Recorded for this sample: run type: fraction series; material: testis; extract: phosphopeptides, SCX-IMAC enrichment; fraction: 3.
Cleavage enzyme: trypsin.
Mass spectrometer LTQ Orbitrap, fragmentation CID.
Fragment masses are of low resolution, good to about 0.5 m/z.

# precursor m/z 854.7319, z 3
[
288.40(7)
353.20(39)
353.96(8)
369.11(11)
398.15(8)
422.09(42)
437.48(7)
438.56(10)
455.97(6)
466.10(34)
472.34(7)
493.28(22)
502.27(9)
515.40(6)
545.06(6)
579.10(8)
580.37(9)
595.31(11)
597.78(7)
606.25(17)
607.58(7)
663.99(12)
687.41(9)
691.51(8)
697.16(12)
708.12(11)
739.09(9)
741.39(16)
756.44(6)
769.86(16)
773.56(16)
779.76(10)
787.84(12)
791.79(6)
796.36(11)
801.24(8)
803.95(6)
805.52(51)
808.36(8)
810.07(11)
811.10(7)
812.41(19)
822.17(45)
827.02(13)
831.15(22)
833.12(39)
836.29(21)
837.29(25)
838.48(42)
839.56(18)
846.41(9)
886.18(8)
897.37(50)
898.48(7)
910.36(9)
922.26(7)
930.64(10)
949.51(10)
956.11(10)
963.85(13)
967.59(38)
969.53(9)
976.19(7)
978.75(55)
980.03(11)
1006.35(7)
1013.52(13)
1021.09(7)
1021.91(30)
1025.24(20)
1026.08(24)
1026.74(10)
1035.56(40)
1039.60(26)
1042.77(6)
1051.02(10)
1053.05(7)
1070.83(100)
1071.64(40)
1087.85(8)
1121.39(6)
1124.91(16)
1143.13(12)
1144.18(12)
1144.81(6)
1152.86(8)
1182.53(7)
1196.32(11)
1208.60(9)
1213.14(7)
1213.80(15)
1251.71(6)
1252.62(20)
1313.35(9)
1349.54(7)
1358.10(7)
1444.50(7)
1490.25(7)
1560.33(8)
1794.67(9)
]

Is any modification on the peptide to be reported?
Yes. Present: phosphorylation on S9.

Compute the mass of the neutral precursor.
Take the m/z, subtract 1.00728, multiply what remains by 3, and you get 2561.174 Da.

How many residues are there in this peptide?
The peptide is 22 residues long.

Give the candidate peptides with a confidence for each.
LLSTVDQES[Phospho]PAQEDAEYLAFQK (fairly confident, 95%)

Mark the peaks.
422.09 -> y3, 493.28 -> y4, 606.25 -> y5, 822.17 -> parent-H3PO4+++, 833.12 -> b15++, 838.48 -> y14++, 886.18 -> b8, 897.37 -> b16++, 967.59 -> y16++, 969.53 -> y8, 976.19 -> y17-H3PO4++, 978.75 -> b17++, 1021.91 -> b19-H3PO4++, 1035.56 -> b18++, 1070.83 -> b19++, 1124.91 -> y19++, 1208.60 -> b21++, 1251.71 -> b12-H3PO4, 1349.54 -> b12

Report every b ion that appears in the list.
b8, b12, b15, b16, b17, b18, b19 and b21.